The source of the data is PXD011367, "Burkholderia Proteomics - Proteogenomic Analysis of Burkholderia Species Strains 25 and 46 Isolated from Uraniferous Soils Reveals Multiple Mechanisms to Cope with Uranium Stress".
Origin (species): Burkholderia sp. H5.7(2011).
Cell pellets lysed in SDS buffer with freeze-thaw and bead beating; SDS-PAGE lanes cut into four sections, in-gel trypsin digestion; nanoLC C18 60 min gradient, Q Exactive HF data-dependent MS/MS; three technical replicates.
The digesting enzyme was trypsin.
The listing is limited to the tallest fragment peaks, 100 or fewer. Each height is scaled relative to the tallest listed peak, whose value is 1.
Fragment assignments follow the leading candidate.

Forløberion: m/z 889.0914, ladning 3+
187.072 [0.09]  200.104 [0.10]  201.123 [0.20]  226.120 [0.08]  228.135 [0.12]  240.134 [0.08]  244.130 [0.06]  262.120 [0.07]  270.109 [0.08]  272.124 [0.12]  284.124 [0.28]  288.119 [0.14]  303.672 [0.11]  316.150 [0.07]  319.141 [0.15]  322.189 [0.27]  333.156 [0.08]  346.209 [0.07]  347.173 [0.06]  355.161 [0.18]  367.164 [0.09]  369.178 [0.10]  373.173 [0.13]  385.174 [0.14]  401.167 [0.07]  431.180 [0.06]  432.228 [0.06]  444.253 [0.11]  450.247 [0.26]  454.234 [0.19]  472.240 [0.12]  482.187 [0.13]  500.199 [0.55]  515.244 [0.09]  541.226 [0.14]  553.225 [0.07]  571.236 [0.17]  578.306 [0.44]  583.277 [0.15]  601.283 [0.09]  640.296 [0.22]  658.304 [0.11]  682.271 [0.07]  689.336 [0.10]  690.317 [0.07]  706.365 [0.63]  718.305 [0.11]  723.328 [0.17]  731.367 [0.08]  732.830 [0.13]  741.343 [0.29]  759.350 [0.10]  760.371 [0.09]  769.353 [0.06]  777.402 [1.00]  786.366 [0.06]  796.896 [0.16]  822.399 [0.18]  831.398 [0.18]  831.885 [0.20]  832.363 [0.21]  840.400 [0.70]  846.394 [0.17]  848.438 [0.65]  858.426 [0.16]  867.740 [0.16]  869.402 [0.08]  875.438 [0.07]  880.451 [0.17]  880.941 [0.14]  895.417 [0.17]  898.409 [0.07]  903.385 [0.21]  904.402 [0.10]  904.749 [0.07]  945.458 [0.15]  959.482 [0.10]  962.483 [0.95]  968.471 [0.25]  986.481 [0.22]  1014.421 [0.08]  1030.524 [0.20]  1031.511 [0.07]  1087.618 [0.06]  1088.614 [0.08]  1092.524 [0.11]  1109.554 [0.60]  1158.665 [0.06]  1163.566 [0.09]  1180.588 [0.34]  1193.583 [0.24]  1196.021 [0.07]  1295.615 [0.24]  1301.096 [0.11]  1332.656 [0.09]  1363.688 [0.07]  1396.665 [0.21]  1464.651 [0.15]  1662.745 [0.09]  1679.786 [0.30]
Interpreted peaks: {"187.072": "internal EG", "200.104": "internal AQ", "201.123": "b2", "226.120": "internal QP", "228.135": "internal VQ", "262.120": "internal FN", "270.109": "internal EGT-H2O", "272.124": "internal VDG", "284.124": "internal PGE", "288.119": "internal EGT", "316.150": "b3", "322.189": "y2", "333.156": "internal AFN", "355.161": "b4-H2O", "373.173": "b4", "385.174": "internal PGET", "401.167": "internal DGVE", "450.247": "y3", "454.234": "b5-H2O", "472.240": "b5", "500.199": "internal PGETD", "571.236": "internal PGETDA", "578.306": "y4", "583.277": "b6-H2O", "601.283": "b6", "640.296": "b7-H2O", "658.304": "b7", "689.336": "y5-NH3", "690.317": "y12-NH3^2+", "706.365": "y5", "741.343": "b8-H2O", "759.350": "b8", "760.371": "y6-NH3", "777.402": "y6", "831.885": "y15-NH3^2+", "840.400": "y15^2+", "848.438": "y7", "858.426": "b9", "895.417": "y16-H2O^2+", "945.458": "y8-NH3", "962.483": "y8", "968.471": "b10-H2O", "986.481": "b10", "1092.524": "y9-NH3", "1109.554": "y9", "1163.566": "y10-NH3", "1180.588": "y10", "1295.615": "y11", "1396.665": "y12", "1662.745": "y15-NH3", "1679.786": "y15"}
Suggested sequence: TVDGVEGTVQPGETDAFNAAQQQFR
Confidence in the match: 0.99
Modifications: none | Elemental formula: C113H173N33O42 | Calculated monoisotopic mass: 2664.2416 Da | Precursor mass error: +4.0 ppm | Explained intensity: 69% | Backbone bonds with an ion: 20 of 24 | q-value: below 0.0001 | Measured neutral mass: 2664.252 Da | Order not shown by the fragments: T1-V2, P11-E13, F24-R25